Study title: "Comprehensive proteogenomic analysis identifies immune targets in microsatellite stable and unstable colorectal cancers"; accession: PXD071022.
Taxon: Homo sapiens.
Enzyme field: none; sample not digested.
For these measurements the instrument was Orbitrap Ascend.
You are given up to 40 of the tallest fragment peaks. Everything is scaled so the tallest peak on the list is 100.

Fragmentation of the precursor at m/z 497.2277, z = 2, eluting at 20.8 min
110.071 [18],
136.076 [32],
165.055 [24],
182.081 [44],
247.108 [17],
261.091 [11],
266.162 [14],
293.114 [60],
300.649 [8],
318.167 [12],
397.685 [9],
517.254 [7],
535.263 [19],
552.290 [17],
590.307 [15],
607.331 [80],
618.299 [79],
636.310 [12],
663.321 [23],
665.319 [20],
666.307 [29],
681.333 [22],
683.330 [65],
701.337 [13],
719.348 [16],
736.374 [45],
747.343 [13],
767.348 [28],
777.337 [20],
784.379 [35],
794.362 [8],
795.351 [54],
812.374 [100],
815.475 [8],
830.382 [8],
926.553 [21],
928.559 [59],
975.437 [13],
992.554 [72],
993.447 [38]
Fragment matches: y1 +Y 182.081 | b2 +HK 266.162 | b5 +ATN 552.290 | b6 +M 683.330 | b7 +E 812.374 | y2-H2O 293.114 | b5-NH3 535.263 | b6-H2O 665.319 | b6-NH3 666.307 | b7-H2O 794.362 | b7-NH3 795.351 | b7-H2O²⁺ 397.685 | a7 784.379 | prec 993.447 | internal ME 261.091 | imm. H 110.071 | imm. Y 136.076
Proposed peptide: HKATNMEY - very high
PTMs: none
Molecular formula: C42H64N12O14S
Calculated monoisotopic mass: 992.4386 Da
Mass error: +2.3 ppm
Backbone bonds with an ion: 4 of 7
Protein match: Ribosomal protein S6 kinase alpha-1 (RPS6KA1, Q15418)
Protein positions: 437-444
Precursor neutral mass: 992.441 Da
Residues whose order the peaks leave open: H1-K2, A3-N5